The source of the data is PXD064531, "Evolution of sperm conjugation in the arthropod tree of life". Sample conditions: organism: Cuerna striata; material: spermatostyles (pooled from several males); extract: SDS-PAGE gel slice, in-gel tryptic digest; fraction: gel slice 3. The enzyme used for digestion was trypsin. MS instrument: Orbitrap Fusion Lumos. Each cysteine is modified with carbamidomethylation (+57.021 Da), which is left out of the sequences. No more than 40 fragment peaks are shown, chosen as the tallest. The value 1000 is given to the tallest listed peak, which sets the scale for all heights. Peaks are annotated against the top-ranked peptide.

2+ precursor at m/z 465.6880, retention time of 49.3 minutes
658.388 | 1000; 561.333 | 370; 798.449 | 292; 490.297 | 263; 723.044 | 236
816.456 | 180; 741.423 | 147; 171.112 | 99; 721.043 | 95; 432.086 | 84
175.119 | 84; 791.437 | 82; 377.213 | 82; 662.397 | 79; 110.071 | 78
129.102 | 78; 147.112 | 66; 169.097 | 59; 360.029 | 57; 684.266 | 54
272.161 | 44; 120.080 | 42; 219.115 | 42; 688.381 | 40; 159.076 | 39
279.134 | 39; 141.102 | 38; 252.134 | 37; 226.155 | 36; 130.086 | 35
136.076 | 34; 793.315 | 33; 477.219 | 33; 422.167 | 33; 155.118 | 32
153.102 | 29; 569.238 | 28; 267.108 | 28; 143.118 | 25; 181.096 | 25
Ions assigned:
147.112  y1 +K
422.167  y3 +CD
569.238  y4 +F
684.266  y5 +D
129.102  y1-H2O
130.086  y1-NH3
219.115  a2
120.080  F immonium
Sequences that fit: {"M(ox)VDFCDK": "probable, 90%"}
Chemical formula: C38H59N9O14S2; Monoisotopic mass: 929.3623 Da; Matched intensity: 9%; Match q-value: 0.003; Observed mass: 929.361 Da; Order taken from the database: M1-V2, C5-D6
Likely also present: LGTPALTTR/2 at m/z 465.27, with b2 171.112, y1 175.119, b3 272.161, y3 377.213, y4 490.297, y5 561.333, y6 658.388, y8 816.456